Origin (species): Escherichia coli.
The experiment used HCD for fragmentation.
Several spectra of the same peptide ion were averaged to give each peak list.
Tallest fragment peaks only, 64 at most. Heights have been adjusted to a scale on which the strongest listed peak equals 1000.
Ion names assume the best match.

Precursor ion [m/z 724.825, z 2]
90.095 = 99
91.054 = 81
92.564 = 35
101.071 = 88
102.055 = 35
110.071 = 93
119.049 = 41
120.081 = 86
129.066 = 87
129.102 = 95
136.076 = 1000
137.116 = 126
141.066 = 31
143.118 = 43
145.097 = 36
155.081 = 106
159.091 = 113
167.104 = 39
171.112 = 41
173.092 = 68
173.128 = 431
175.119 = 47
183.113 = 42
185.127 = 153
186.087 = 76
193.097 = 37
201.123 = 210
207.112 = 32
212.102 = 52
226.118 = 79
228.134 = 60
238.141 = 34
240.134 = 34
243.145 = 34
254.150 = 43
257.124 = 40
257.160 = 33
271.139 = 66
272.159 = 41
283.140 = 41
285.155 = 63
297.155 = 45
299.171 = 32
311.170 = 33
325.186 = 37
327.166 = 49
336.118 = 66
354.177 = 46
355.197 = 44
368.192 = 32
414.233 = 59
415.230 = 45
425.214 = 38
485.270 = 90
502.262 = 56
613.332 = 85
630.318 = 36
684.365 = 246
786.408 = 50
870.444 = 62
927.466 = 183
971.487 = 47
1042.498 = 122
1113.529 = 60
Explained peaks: imm. Q = 101.071; int. AG = 129.066; imm. Y = 136.076; int. TA-CO = 145.097; int. TA-H2O = 155.081; imm. W = 159.091; int. TA = 173.092; y1 = 185.127; int. QAG = 257.124; int. AQA = 271.139; b3 = 336.118; y4 = 414.233; y5 = 485.270; y6 = 613.332; y7 = 684.365; y8 = 870.444; y9 = 927.466; y10 = 1042.498; y11 = 1113.529
Best match: DGYADGWAQAGTAR[+10.0083]
Probability: 99%
Formula: C55[13C]6H87N15[15N]4O22; Monoisotopic mass: 1447.6356 Da; Protein's organism: Escherichia coli; Order not shown by the fragments: D1-Y3, G11-A13